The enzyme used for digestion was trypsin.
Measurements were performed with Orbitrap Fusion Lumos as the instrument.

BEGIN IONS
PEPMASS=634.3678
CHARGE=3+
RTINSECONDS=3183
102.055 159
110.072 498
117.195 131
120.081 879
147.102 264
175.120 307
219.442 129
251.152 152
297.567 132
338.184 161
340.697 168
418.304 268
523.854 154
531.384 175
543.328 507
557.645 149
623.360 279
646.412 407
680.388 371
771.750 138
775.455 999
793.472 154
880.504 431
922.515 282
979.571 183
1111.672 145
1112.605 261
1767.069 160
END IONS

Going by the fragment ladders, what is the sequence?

In neutral form, the 3+ precursor at m/z 634.3678 has a mass of 1900.082 Da.

y series from the C-terminal end, starting value H2O + H+ (19.018):
y1 175.120: +156.102 = R
y(n) 543.328: +368.208 = an unassigned stretch
y(n) 680.388: +137.060 = H
y(n) 793.472: +113.084 = L/I
y(n) 880.504: +87.032 = S
y(n) 979.571: +99.067 = V
Final y -> MH+: 921.52 = an unassigned stretch

Start at 1.007 (a proton) and follow the b series from the N-terminus:
b1 418.304: +417.297 = L/I with the terminal +304.21
b2 531.384: +113.080 = L/I
b3 646.412: +115.028 = D
b4 775.455: +129.043 = E

Across the two ladders, b 775.455 to the complement of y 979.571: 147.07 = F

Putting the steps together: (+304.21)-LLDEFVSLH[368.208 Da]R. This is not a full sequence. L = Leu or Ile.

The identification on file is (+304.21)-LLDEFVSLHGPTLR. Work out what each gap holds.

368.208 = GPTL (calculated 368.206)
Whole peptide: calculated 1900.074 Da, measured 1900.082.

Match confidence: almost certain
Fragment ions: 775.455 [b4] | 120.081 [Imm-F] | 543.328 [y5] | 110.072 [Imm-H] | 880.504 [y8] | 646.412 [b3] | 680.388 [y6] | 175.120 [y1] | 418.304 [b1] | 979.571 [y9] | 531.384 [b2] | 340.697 [y6^2] | 338.184 [internal SLH] | 102.055 [Imm-E] | 793.472 [y7] | 251.152 [internal LH]